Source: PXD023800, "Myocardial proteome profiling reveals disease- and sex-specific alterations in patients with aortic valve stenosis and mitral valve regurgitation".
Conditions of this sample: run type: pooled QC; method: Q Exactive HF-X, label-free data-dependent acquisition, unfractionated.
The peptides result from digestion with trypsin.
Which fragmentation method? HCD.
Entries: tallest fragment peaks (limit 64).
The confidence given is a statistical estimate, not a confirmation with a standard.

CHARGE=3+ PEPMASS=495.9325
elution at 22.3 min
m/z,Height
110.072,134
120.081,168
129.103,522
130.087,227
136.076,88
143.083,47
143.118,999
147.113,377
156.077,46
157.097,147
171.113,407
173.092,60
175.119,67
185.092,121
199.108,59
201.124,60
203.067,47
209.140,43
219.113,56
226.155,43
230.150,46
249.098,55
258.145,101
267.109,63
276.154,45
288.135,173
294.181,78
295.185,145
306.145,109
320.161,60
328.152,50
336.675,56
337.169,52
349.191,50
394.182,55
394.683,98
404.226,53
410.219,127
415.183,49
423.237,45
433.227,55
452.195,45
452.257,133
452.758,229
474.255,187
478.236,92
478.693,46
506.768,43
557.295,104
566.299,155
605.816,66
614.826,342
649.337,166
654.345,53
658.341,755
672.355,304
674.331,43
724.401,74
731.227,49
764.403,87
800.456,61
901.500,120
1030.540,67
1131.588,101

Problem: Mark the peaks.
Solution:
m/z 147.113: y1
m/z 276.154: y2
m/z 474.255: y4
m/z 672.355: y6
m/z 800.456: y7
m/z 901.500: y8
m/z 1030.540: y9
m/z 1131.588: y10
m/z 566.299: y10++
m/z 614.826: y11++
m/z 410.219: y11+++
m/z 658.341: y12++
m/z 171.113: b2
m/z 258.145: b3
m/z 506.768: b10++
m/z 605.816: b12++
m/z 129.103: y1-H2O
m/z 130.087: y1-NH3
m/z 557.295: y5-H2O
m/z 654.345: y6-H2O
m/z 649.337: y12-H2O++
m/z 143.118: a2
m/z 230.150: a3
m/z 157.097: internal-SP-CO
m/z 185.092: internal-SP
m/z 199.108: internal-PT
m/z 226.155: internal-KP
m/z 328.152: internal-PTE
m/z 415.183: internal-SPTE

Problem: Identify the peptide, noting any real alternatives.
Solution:
#1 AVSPTETKPTPTEK (0.99)